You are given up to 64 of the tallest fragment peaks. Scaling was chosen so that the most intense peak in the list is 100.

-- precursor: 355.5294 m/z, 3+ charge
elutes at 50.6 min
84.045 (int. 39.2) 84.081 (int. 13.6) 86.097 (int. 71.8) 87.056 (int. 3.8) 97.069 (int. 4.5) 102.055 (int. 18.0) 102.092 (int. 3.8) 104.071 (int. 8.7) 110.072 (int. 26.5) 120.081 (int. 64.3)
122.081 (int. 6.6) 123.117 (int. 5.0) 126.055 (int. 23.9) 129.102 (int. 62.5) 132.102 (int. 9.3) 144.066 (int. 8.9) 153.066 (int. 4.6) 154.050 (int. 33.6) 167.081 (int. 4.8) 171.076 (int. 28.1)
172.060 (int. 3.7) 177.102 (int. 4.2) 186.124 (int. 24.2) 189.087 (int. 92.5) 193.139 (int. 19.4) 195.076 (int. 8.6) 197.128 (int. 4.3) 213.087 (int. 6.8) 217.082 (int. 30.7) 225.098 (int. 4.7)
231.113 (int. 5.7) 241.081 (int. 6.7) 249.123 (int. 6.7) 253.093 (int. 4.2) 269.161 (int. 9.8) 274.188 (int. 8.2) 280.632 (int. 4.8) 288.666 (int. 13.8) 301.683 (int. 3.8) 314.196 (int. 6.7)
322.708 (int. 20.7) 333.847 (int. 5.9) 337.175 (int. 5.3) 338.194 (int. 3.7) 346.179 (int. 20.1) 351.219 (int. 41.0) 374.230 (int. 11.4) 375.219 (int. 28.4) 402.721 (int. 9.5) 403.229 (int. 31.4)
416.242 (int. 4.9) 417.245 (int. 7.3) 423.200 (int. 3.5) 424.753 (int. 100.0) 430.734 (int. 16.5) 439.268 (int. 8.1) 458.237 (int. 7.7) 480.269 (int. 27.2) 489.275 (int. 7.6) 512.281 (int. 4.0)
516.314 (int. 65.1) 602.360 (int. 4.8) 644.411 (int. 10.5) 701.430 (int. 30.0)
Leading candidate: SEFGKLERV [0.99]
Theoretical neutral mass: 1063.5662 Da | Error: +0.2 ppm | Cleavages seen: 7 of 8 | Source protein: Heterogeneous nuclear ribonucleoprotein R (HNRNPR, O43390) | Location: 362-370 | Taxon: Homo sapiens | Neutral mass: 1063.566 Da | Order not fixed by the main ion series: R8-V9
Ions assigned: imm. E-H2O (84.045), imm. K-NH3 (84.081), imm. L/I (86.097), imm. E (102.055), imm. F (120.081), int GK (186.124), a2 (189.087), b2 (217.082), y2 (274.188), y5-NH3++ (314.196), y5++ (322.708), y6++ (351.219), y3 (403.229), y7-NH3++ (416.242), y7++ (424.753), y8-H2O++ (480.269), y8++ (489.275), y4 (516.314), y5 (644.411), y6 (701.430)

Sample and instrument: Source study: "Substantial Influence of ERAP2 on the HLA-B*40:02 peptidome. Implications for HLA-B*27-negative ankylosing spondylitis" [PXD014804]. Sample from Homo sapiens. The study asks how the aminopeptidase ERAP2 shapes the peptide repertoire presented by HLA-B*40:02, an MHC class I allele linked to ankylosing spondylitis. HLA-B*40:02-bound peptides from wild-type and CRISPR ERAP2-knockout C1R-B*40:02 transfectant cells were compared by label-free quantitative LC-MS/MS, with three independent preparations per cell line. The sample: strain: HMy2.C1R transfected with HLA-B*40:02; material: B lymphoblastoid cells; extract: HLA class I-bound peptides (W6/32 immunoaffinity, acid elution). The peptides were analyzed without enzymatic digestion. The mass spectrometer used was Q Exactive, with HCD as the fragmentation method.